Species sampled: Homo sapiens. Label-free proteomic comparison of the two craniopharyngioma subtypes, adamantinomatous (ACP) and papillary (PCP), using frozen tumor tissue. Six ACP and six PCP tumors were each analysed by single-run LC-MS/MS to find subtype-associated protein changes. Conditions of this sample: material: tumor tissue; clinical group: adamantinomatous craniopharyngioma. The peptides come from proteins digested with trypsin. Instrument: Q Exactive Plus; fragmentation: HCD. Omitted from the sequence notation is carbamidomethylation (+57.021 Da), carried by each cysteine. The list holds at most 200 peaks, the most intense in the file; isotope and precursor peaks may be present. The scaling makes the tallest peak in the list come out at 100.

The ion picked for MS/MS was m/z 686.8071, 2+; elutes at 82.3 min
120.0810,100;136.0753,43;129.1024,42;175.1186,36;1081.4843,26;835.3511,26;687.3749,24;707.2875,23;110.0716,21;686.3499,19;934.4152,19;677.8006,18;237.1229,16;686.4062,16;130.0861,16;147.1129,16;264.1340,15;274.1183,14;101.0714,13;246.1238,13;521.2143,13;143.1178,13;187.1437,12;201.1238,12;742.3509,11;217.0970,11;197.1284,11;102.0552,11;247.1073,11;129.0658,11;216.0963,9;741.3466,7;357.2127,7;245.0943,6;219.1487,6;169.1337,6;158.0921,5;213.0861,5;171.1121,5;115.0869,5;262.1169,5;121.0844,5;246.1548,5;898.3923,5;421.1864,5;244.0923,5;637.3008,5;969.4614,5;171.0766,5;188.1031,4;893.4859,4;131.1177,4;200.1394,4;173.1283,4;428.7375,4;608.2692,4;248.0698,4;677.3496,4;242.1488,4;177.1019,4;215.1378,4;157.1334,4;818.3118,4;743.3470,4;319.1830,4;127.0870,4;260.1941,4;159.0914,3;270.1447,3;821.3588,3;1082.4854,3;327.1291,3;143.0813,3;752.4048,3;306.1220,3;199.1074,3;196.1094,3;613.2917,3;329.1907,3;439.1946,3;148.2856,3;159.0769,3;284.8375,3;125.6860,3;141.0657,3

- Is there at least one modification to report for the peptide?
  None to report.

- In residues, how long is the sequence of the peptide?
  Length: 10 residues.

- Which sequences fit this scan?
  QYFVQWCADR
Certainty: confident, 99%
Could also be: n/a

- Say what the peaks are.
    101.07 a1+
  120.08 immonium F
  121.08 immonium F iso1
  136.08 immonium Y
  158.09 y1-NH3+
  159.09 immonium W
  175.12 y1+
  264.13 a2+
  274.12 b2-H2O+
  421.19 b3-H2O+
  439.19 b3+
  521.21 y4+
  677.80 p-H2O++
  707.29 y5+
  818.31 y6-NH3+
  835.35 y6+
  934.42 y7+
  1081.48 y8+
  1082.49 y8+ iso1